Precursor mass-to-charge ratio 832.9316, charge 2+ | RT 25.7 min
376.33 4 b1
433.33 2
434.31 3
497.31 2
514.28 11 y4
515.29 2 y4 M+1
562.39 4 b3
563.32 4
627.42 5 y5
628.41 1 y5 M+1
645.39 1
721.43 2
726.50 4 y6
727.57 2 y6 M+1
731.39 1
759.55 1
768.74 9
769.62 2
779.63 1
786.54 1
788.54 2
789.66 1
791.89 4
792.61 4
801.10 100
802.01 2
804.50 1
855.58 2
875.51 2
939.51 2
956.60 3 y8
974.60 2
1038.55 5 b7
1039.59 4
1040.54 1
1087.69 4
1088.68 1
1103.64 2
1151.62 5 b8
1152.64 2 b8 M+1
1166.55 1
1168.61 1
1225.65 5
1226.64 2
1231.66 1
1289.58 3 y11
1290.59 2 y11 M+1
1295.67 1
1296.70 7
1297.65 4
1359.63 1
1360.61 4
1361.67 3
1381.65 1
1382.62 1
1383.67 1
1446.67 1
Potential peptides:
1. [iTRAQ8plex]-AGEM[Oxidation]TEVLPNQR | very high
Mods: an iTRAQ 8-plex tag on the N-terminus and oxidation on M4 | Monoisotopic mass: 1663.8506 Da | Precursor error: -1.2 ppm | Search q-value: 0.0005 | Residues the ladder does not order: G2-E3, T5-E6, P9-R12

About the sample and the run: Sample: Rattus rattus. Sample conditions: material: INS-1E insulinoma cells; strain: INS-1E. The enzyme used for digestion was trypsin. Data were collected with CID fragmentation on LTQ Orbitrap Velos. Fragment masses are of low resolution, good to about 0.5 m/z.